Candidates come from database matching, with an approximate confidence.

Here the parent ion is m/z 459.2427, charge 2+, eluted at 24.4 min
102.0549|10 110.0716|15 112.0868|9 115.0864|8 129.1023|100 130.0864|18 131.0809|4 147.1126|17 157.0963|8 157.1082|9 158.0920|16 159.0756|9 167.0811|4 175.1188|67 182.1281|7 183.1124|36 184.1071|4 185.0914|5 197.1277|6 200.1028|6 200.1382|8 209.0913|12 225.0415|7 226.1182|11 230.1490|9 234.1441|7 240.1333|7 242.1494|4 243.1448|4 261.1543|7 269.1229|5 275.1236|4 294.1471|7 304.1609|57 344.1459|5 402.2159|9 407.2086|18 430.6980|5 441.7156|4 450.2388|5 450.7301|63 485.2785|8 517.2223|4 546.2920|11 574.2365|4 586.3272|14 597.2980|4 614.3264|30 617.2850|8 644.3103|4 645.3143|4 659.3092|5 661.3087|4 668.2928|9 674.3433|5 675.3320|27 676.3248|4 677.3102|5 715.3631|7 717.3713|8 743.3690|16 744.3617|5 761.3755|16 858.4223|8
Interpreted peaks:
175.1188 → y1 +R
304.1609 → y2 +E
674.3433 → y5 +LQE
761.3755 → y6 +S
485.2785 → b4
243.1448 → b4++
614.3264 → b5 +E
743.3690 → b6 +E
157.1082 → y1-H2O
158.0920 → y1-NH3
744.3617 → y6-NH3
234.1441 → b4-H2O++
597.2980 → b5-NH3
586.3272 → a5
450.2388 → precursor-H2O++
450.7301 → precursor-NH3++
102.0549 → immonium E
112.0868 → immonium R-NH3
Proposed sequence: RSLQEER
How sure: probable
Mods: none; Molecular formula: C36H64N14O14; Error: -2.0 ppm; Intensity explained: 42%; Backbone bonds with an ion: 5 of 6; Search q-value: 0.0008; Measured neutral mass: 916.471 Da; Order not shown by the fragments: L3-Q4

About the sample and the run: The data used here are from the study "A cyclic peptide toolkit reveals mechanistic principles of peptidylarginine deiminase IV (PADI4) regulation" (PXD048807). The sample was prepared from Mus musculus. Experimental condition: strain: E14 mouse embryonic stem cells; material: cell lysate; genotype: stable expression of human PADI4; extract: cyclic peptide pull-down. The digestion used trypsin. Mass spectrometer: Q Exactive. Fragmentation method: HCD.